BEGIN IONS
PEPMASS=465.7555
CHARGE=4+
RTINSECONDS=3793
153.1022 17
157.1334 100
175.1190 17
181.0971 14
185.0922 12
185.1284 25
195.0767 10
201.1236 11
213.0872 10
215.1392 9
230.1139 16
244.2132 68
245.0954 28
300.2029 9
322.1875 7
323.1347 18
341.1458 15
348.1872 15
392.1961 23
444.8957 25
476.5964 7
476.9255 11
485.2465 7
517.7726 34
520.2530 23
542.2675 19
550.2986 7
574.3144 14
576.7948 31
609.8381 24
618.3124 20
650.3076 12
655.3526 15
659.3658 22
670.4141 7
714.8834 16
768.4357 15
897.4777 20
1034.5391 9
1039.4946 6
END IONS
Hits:
1) ALETQVALHELLGHGSGK (0.99)
Modifications: none | Elemental formula: C81H134N24O26 | Monoisotopic mass: 1858.9901 Da | Explained intensity: 46% | From protein: Dipeptidyl peptidase 3 (EHI_110750, C4LUC2) | Residues: 404-421
Peak assignments: y4 348.19, y5 485.25, y6 542.27, y7 655.35, y8 768.44, y9 897.48, y10 1034.54, y10^2 517.77, y11^2 574.31, y12^2 609.84, y13^2 659.37, b2 185.13, y14-17^2 714.88, a2 157.13, internal TQ 230.11, internal ALH 322.19

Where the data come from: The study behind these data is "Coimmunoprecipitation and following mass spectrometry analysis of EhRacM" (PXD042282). Species of origin: Entamoeba histolytica HM-1:IMSS. Conditions of this sample: strain: HM-1:IMSS; material: trophozoites; genotype: HA-EhRacM overexpression; treatment: DSP crosslinking; medium: BIS medium; extract: anti-HA co-immunoprecipitation eluate. The protease here was trypsin. Acquired on Orbitrap Fusion Lumos.